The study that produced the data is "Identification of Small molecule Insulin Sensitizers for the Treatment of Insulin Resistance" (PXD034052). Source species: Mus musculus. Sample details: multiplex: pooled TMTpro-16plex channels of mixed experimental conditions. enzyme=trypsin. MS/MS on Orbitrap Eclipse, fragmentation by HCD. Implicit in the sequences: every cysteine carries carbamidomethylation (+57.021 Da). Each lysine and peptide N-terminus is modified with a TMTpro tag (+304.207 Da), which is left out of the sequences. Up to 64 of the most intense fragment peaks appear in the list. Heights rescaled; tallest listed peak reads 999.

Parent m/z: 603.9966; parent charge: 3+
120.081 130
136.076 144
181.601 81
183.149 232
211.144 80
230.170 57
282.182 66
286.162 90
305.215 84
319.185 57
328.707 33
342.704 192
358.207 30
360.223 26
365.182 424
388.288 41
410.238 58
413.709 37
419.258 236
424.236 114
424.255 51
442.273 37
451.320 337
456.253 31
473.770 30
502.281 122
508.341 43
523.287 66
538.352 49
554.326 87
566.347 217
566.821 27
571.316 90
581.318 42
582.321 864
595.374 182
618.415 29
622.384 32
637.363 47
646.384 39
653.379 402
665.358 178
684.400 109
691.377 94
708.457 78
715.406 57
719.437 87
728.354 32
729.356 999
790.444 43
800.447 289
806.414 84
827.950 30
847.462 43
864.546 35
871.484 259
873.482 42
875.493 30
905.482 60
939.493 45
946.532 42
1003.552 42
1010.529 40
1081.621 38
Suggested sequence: NYM[+15.9949]PLAFSDK
Match probability: 0.99
Not ruled out: nothing close
Chemical formula: C70[13C]14H130N14[15N]4O23S; Calculated monoisotopic mass: 1808.9628 Da; Share of listed intensity explained: 62%; Cleavages seen: 8 of 9; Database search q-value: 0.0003; Observed mass: 1808.968 Da; Residues whose order the peaks leave open: P4-L5
Peak identities: y1 +K at 451.320; y2 +D at 566.347; y3 +S at 653.379; y4 +F at 800.447; y5 +A at 871.484; y7 +PL at 1081.621; b1 +N at 419.258; b2 +Y at 582.321; b3 +M[+15.9949] at 729.356; b5 +PL at 939.493; b6 +A at 1010.529; b3-CH4SO at 665.358; b5-CH4SO at 875.493; b6-CH4SO at 946.532; a2 at 554.326; int(PL-CO) at 183.149; int(PL) at 211.144; int(PLA) at 282.182; immonium F at 120.081; immonium Y at 136.076; tag ion at 305.215